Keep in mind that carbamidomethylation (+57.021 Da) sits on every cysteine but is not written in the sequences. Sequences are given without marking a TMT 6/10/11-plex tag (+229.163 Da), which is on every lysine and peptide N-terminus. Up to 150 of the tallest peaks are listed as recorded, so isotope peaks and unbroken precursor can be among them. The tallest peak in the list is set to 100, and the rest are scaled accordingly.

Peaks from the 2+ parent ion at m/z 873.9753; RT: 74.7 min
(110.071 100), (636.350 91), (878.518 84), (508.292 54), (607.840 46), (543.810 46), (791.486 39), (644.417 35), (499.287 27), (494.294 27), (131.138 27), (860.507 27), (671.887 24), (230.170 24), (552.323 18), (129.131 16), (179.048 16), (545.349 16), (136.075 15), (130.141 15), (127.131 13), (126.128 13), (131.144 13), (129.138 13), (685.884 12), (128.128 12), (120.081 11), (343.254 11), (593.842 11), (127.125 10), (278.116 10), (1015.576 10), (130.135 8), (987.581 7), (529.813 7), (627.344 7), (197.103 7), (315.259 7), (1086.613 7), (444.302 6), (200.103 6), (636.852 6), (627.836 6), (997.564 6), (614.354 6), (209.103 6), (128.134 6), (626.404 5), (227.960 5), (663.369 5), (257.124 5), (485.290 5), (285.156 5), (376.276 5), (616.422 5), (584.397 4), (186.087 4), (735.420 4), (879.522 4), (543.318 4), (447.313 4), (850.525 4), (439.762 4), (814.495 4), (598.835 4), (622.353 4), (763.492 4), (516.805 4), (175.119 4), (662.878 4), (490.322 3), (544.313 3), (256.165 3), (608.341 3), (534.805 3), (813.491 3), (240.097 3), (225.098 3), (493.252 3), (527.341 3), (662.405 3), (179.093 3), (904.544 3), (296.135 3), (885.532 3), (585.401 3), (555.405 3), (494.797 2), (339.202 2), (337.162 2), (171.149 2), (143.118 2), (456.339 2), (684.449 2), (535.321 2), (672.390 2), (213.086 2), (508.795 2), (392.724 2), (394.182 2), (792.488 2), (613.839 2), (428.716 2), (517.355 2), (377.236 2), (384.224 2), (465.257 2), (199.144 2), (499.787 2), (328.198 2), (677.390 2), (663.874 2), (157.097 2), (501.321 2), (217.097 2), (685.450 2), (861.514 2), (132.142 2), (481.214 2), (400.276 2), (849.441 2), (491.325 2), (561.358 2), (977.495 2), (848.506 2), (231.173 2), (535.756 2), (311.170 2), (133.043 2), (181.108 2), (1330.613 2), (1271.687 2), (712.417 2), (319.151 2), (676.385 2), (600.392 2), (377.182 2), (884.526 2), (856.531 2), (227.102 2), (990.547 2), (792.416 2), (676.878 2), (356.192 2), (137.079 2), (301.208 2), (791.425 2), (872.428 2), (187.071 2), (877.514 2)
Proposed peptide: ITTVFSHAQGVVVC
Match confidence: 99%
Competing matches: none found
Monoisotopic mass: 1745.9337 Da; Explained intensity: 78%; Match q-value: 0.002; Protein match: 40S ribosomal protein S27 (RpS27, Q9VBU9); Protein positions: 43-56; Organism: Drosophila melanogaster; Neutral mass: 1745.936 Da; Peptide ends: one end was not made by the enzyme; Order not fixed by the main ion series: none
Explained peaks: imm. H at 110.071, b10^2 at 636.350, b6 at 878.518, b7^2 at 508.292, b9^2 at 607.840, b8^2 at 543.810, b5 at 791.486, b4 at 644.417, b7-H2O^2 at 499.287, tag reporter at 131.138, b6-H2O at 860.507, intact tag at 230.170, tag reporter at 129.131, y1 at 179.048, b3 at 545.349, tag reporter at 130.141, tag reporter at 127.131, tag reporter at 126.128, tag reporter at 131.144, tag reporter at 129.138, b11^2 at 685.884, tag reporter at 128.128, imm. F at 120.081, b1 at 343.254, tag reporter at 127.125, y2 at 278.116, b7 at 1015.576, tag reporter at 130.135, a7 at 987.581, b10-H2O^2 at 627.344, internal-SH-CO at 197.103, a1 at 315.259, b8 at 1086.613, b2 at 444.302, internal-AQ at 200.103, b10^2 isotope at 636.852, b10-NH3^2 at 627.836, b7-H2O at 997.564, internal-HA at 209.103, tag reporter at 128.134, b4-H2O at 626.404, internal-AQG at 257.124, internal-QGV at 285.156, a4 at 616.422, internal-QG at 186.087, b12^2 at 735.420, b6 isotope at 879.522, a6 at 850.525, b9-H2O^2 at 598.835, a5 at 763.492, b8^2 isotope at 544.313, internal-GVV at 256.165, b9^2 isotope at 608.341, b8-H2O^2 at 534.805, internal-SH at 225.098, b3-H2O at 527.341, internal-SHA at 296.135, internal-HAQ at 337.162, internal-VV-CO at 171.149, b7^2 isotope at 508.795, internal-HAQG at 394.182, b5 isotope at 792.488, a3 at 517.355, internal-QGVV at 384.224, internal-VV at 199.144, b7-H2O^2 isotope at 499.787, internal-GV at 157.097, b6-H2O isotope at 861.514, tag reporter isotope at 132.142, intact tag isotope at 231.173, imm. C(cam) at 133.043, internal-HA-CO at 181.108, b10 at 1271.687, y3 at 377.182, b11-H2O^2 at 676.878, internal-AQGV at 356.192

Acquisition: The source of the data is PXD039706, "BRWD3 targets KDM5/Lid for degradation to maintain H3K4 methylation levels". The sample material stems from Drosophila melanogaster. Conditions of this sample: material: embryos; time: 18-24 h after egg laying; extract: anti-HA immunoprecipitation; mixed conditions: BRWD3-HA IP and Oregon-R control IP, 3 replicates each. The enzyme used for digestion was trypsin. Spectra were acquired by HCD fragmentation; the instrument was Orbitrap Fusion.